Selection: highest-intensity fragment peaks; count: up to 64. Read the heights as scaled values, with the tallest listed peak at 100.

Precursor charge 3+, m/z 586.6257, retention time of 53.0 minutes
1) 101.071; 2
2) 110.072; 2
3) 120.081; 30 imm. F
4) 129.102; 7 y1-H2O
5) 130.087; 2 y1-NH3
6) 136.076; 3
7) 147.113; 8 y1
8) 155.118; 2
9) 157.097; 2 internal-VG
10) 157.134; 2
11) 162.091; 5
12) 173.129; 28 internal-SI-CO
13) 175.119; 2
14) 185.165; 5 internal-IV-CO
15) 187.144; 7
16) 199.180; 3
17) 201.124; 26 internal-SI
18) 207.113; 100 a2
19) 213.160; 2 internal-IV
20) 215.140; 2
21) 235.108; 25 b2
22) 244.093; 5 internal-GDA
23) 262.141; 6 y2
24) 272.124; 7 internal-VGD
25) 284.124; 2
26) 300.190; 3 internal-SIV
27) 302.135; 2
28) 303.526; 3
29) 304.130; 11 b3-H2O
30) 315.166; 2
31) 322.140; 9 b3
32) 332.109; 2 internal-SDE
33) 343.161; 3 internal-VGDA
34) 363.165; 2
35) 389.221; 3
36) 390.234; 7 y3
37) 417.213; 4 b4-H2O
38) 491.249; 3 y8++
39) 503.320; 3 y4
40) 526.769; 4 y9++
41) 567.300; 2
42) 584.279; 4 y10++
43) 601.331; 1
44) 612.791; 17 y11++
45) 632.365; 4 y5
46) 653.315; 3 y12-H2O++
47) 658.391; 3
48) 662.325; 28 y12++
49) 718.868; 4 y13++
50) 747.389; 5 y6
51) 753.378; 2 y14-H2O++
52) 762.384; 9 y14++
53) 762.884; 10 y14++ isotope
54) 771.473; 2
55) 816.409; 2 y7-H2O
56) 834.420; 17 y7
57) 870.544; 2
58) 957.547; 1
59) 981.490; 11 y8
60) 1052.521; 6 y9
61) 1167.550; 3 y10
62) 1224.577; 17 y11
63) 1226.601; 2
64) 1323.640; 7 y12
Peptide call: SFSIVGDAFSDEIKDK
Est. probability: 99%
Modified residues: none | Calculated monoisotopic mass: 1756.8519 Da | Precursor error: +1.9 ppm | Cleavages seen: 14 of 15 | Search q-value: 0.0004 | Residues the ladder does not order: S1-F2

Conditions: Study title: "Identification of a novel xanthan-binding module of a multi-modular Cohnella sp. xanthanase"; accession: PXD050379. Taxon: Cohnella sp. The sample: strain: 56 VKM B-36720; genome: JAZDQE000000000; material: culture supernatant (secretome); extract: in-gel tryptic digest. Cleavage enzyme: trypsin. Setup: Q Exactive HF, HCD.